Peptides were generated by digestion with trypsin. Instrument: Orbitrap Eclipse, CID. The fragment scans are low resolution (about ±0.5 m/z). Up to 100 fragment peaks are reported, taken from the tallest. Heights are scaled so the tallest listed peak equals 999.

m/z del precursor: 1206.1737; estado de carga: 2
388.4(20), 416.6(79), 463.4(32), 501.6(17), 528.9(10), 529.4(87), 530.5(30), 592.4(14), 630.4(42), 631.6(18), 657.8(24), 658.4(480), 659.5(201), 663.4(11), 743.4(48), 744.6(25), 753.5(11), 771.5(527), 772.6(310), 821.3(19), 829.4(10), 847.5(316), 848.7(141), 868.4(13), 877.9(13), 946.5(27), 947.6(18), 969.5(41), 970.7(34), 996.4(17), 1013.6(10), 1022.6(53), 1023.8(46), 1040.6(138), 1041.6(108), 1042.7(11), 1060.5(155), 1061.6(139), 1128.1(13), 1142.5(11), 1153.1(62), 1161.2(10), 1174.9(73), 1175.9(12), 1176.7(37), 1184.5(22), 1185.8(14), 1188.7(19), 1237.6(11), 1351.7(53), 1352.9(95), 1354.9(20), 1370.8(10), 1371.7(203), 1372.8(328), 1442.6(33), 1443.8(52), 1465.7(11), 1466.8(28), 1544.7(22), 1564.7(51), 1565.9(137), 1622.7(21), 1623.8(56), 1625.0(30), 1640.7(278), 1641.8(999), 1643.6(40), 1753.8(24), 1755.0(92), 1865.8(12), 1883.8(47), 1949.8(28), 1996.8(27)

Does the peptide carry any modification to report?
Yes, the peptide bears a TMT 6/10/11-plex tag on the N-terminus and a TMT 6/10/11-plex tag on K19.

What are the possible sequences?
(+229.16)-SVIEIPTAPVDNVPSAESK(+229.16), high

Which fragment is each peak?
388.4 (a2), 463.4 (y2), 529.4 (b3), 530.5 (b3 M+1), 592.4 (y3), 630.4 (a4), 658.4 (b4), 659.5 (b4 M+1), 663.4 (y4), 743.4 (a5), 753.5 (b5-H2O), 771.5 (b5), 772.6 (b5 M+1), 847.5 (y6), 848.7 (y6 M+1), 946.5 (y7), 947.6 (y7 M+1), 969.5 (b7), 1022.6 (b8-H2O), 1040.6 (b8), 1041.6 (b8 M+1), 1060.5 (y8), 1351.7 (b11), 1371.7 (y11), 1442.6 (y12), 1564.7 (b13), 1622.7 (y14-H2O), 1623.8 (y14-NH3), 1640.7 (y14)

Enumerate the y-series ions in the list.
y2, y3, y4, y6, y7, y8, y11, y12 and y14.

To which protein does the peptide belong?
Ankyrin-2 (Ank2, Q8C8R3), residues 3236 to 3254.